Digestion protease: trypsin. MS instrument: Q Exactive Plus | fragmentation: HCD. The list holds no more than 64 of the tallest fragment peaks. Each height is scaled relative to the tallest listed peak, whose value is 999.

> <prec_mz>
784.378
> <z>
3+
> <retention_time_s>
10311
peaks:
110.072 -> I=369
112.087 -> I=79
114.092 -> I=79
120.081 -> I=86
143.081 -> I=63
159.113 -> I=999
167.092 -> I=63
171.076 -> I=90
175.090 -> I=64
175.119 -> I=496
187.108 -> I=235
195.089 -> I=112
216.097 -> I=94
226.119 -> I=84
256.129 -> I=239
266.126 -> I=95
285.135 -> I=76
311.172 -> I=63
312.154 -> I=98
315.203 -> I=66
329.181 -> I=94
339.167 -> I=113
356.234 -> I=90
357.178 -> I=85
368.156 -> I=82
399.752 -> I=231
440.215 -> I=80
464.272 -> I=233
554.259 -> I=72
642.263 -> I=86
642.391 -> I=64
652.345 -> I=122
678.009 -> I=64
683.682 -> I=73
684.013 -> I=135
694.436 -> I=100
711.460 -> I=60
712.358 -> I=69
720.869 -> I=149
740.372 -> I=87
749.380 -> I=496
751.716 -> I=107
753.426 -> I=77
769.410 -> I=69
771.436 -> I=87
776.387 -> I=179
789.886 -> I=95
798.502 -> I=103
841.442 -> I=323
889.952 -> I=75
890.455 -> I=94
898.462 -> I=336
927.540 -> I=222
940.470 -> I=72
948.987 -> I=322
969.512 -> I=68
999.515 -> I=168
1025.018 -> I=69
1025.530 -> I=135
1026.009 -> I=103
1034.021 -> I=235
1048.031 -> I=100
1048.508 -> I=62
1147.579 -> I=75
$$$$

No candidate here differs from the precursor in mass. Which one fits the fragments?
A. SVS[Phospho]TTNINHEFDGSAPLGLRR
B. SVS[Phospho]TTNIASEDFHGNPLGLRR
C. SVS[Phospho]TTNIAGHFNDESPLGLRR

C: SVS[Phospho]TTNIAGHFNDESPLGLRR.

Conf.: high
Annotation:
* 175.119 = y1
* 711.460 = y6
* 356.234 = y6(2+)
* 798.502 = y7
* 399.752 = y7(2+)
* 927.540 = y8
* 464.272 = y8(2+)
* 652.345 = y11(2+)
* 720.869 = y12(2+)
* 749.380 = y13(2+)
* 841.442 = y15(2+)
* 898.462 = y16(2+)
* 948.987 = y17(2+)
* 999.515 = y18(2+)
* 187.108 = b2
* 694.436 = y6-NH3
* 1025.530 = y9-NH3
* 712.358 = y12-NH3(2+)
* 740.372 = y13-H2O(2+)
* 776.387 = y14-NH3(2+)
* 889.952 = y16-NH3(2+)
* 940.470 = y17-NH3(2+)
* 1034.021 = y19-H3PO4(2+)
* 256.129 = b3-H3PO4
* 357.178 = b4-H3PO4
* 159.113 = a2
* 751.716 = p-H3PO4(3+)
* 167.092 = int GH-CO
* 195.089 = int GH
* 216.097 = int TN
* 266.126 = int AGH
* 285.135 = int HF
* 311.172 = int TNI-H2O
* 329.181 = int TNI
* 110.072 = imm H
* 112.087 = imm R-NH3
* 120.081 = imm F
* 890.455 = y16-NH3(2+) isotope